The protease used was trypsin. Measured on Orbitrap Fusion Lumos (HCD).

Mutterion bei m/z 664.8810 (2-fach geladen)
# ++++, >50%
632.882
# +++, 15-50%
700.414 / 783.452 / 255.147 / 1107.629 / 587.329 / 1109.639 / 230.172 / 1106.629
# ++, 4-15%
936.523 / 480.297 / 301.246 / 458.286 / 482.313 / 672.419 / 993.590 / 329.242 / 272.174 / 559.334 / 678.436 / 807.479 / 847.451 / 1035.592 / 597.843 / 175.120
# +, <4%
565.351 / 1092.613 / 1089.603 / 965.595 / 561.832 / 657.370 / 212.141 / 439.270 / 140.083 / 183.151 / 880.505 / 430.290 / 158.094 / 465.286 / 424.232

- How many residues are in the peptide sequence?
  It has 9 residues.

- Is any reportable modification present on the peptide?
  Yes, list a TMT 6/10/11-plex tag on the N-terminus and oxidation on M5.

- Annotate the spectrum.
  y1-NH3 = 158.094, y1 = 175.120, intact tag = 230.172, y2-NH3 = 255.147, y2 = 272.174, a1 = 301.246, b1 = 329.242, a2 = 430.290, b2 = 458.286, y4-NH3 = 465.286, y4 = 482.313, a3 = 559.334, y5-CH4SO = 565.351, b3 = 587.329, precursor-CH4SO^2+ = 632.882, a4 = 672.419, y6-CH4SO = 678.436, b4 = 700.414, b5-CH4SO = 783.452, y7-CH4SO = 807.479, b5 = 847.451, b6-CH4SO = 880.505, y8-CH4SO = 936.523, b7-CH4SO = 993.590

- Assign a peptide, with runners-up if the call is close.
  #1 (+229.16)-VEELM(+15.99)PLPR (0.99)

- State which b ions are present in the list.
  b1, b2, b3, b4 and b5.

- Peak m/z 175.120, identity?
  At m/z 175.120 the ion is y1, which denotes the last residue (R), charge 1+.